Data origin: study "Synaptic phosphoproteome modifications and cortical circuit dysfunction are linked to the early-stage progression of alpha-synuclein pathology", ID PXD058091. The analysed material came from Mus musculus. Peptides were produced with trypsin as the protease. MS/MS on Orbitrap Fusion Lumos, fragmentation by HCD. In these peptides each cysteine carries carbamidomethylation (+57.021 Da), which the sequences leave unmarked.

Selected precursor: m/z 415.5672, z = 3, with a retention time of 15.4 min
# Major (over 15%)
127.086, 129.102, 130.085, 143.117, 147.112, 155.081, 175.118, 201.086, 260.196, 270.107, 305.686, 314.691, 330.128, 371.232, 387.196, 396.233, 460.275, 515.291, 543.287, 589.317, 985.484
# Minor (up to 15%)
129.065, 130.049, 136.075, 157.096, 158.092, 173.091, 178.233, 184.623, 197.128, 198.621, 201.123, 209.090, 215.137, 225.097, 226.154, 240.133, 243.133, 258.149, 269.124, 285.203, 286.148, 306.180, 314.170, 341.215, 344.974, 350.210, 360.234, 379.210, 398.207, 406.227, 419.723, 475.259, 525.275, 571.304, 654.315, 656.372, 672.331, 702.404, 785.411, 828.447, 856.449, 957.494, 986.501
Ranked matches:
1. RKEEIEAEIK (confidence 90%)
Modified residues: none
Calculated monoisotopic mass: 1243.6772 Da
Precursor error: +2.0 ppm
Intensity explained: 51%
Precursor neutral mass: 1243.680 Da
Residues the ladder does not order: R1-K2
Fragment assignments: 147.112 y1, 260.196 y2, 460.275 y4, 589.317 y5, 702.404 y6, 285.203 b2, 543.287 b4, 656.372 b5, 785.411 b6, 856.449 b7, 985.484 b8, 129.102 y1-H2O, 130.085 y1-NH3, 371.232 y3-H2O, 571.304 y5-H2O, 396.233 b3-H2O, 198.621 b3-H2O 2+, 525.275 b4-H2O, 419.723 b7-H2O 2+, 515.291 a4, 957.494 a8, 314.170 int IEA, 330.128 int EAE